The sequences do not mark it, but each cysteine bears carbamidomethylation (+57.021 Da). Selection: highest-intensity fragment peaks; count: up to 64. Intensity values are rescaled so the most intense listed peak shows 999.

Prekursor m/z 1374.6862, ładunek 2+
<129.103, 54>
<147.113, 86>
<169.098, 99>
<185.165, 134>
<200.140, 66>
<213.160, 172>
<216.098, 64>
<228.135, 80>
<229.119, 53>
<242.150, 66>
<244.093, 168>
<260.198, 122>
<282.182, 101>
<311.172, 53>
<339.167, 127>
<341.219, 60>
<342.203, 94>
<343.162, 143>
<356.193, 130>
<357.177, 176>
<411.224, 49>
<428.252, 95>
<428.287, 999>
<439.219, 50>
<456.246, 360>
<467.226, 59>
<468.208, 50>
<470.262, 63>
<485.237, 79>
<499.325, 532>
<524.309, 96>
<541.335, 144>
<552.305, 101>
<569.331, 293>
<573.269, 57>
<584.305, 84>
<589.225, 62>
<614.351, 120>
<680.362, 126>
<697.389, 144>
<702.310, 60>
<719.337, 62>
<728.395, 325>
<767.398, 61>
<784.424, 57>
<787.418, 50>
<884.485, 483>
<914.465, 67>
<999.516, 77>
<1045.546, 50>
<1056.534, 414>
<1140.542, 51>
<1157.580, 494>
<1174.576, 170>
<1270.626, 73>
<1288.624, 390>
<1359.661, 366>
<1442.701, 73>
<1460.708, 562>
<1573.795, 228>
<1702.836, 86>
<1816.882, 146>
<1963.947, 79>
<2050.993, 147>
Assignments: 147.113: y1 +K, 260.198: y2 +L, 428.287: y4 +PA, 499.325: y5 +A, 614.351: y6 +D, 728.395: y7 +N, 884.485: y9 +GV, 999.516: y10 +D, 1056.534: y11 +G, 1157.580: y12 +T, 1288.624: y13 +M, 1359.661: y14 +A, 1460.708: y15 +T, 1573.795: y16 +I, 1702.836: y17 +E, 1816.882: y18 +N, 1963.947: y19 +F, 2050.993: y20 +S, 213.160: b2 +IV, 342.203: b3 +E, 456.246: b4 +N, 569.331: b5 +L, 697.389: b6 +Q, 784.424: b7 +S, 1174.576: b10 +FNE, 129.103: y1-H2O, 439.219: b4-NH3, 552.305: b5-NH3, 680.362: b6-NH3, 767.398: b7-NH3, 914.465: b8-NH3, 1270.626: b11-NH3, 185.165: a2, 428.252: a4, 541.335: a5, 169.098: internal-AP, 200.140: internal-NL-CO, 216.098: internal-QS, 228.135: internal-NL, 229.119: internal-VE, 242.150: internal-LQ, 244.093: internal-EN, 282.182: internal-PAL, 339.167: internal-ENL-H2O, 343.162: internal-VEN, 356.193: internal-NLQ, 357.177: internal-ENL, 485.237: internal-ENLQ
Peptide call: IVENLQSFNEITAMTGDGVNDAPALK with an M+1 precursor
Confidence in the match: 90%
Chemical formula: C118H191N31O42S; Calculated monoisotopic mass: 2746.3484 Da; Intensity explained: 90%; Taxon: Homo sapiens; Order not shown by the fragments: I1-V2, G18-V19, P23-A24

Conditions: The analysed material came from Homo sapiens. Sample conditions: material: bladder tissue; method: LC-MS/MS, Q Exactive HF. The protease here was trypsin. Fragmentation was done with HCD.